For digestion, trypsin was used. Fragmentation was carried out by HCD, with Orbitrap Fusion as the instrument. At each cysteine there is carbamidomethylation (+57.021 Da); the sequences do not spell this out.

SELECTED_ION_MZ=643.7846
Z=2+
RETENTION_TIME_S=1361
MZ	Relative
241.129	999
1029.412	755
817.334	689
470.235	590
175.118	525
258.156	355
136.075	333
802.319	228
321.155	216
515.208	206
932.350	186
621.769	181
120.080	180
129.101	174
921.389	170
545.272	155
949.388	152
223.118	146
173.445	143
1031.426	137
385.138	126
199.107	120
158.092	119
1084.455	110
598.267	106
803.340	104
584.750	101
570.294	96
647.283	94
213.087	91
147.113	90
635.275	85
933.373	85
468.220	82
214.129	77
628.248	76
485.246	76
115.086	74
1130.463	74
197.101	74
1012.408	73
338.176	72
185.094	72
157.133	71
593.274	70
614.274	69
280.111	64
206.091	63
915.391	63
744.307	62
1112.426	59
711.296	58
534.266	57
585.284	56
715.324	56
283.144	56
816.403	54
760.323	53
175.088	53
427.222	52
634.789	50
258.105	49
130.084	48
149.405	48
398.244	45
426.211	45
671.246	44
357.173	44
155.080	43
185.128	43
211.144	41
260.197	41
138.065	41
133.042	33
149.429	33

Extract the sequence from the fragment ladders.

The precursor, m/z 643.7846 with charge state 2+, has neutral mass 1285.555 Da.

y-ion series, C-terminus onward, starting at 19.018 (water plus a proton):
y1 175.118: +156.100 = R
y2 338.176: +163.058 = Y
y3 485.246: +147.070 = F
y5 760.323: +275.077 = possibly C(+57.02) + D, or M(+15.99) + Q (order not shown)
y6 817.334: +57.011 = G
y7 932.350: +115.016 = D
y8 1029.412: +97.062 = P
Delta mass, final y ion to intact peptide (MH+): 257.15 = possibly E + K, or R + T (order not shown)

The b-ion series, read from the N-terminus, with a start of 1.007 (one proton):
b2 258.156: +257.149 = possibly E + K, or R + T (order not shown)
b4 470.235: +212.079 = possibly D + P (order not shown)
b? 802.319: +332.084 = an unread stretch
b? 949.388: +147.069 = F
How far from the last b ion to MH+ minus water? 319.16 = possibly R + Y (order not shown)

Together the steps give (257.149 Da)PDG(275.077 Da)FYR, with each open stretch written as its mass.

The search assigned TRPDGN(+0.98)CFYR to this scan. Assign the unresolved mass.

257.149 = TR (calculated 257.149)
275.077 = N(+0.98)C(+57.02) (calculated 275.058)
Total: 1285.551 Da calculated, 1285.555 Da from the precursor.

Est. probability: 85%
Fragment ions:
mz,ion
241.13,b(2)-17
1029.41,y(8)
817.33,y(6)
470.24,b(4)
175.12,y(1)
258.16,b(2)
136.08,Imm-Y
802.32,b(7)
321.16,y(2)-17
515.21,y(8)^2+
932.35,y(7)
120.08,Imm-F
921.39,a(8)
949.39,b(8)
385.14,PDGN(+0.98) internal
158.09,y(1)-17
1084.46,a(9)
584.75,y(9)-17^2+
213.09,PD internal
635.28,p-17^2+
468.22,y(3)-17
628.25,y(4)-17
485.25,y(3)
338.18,y(2)
185.09,PD-28 internal
1112.43,b(9)
760.32,y(5)
634.79,p-18^2+
426.21,RPDG internal
133.04,Imm-C(cam)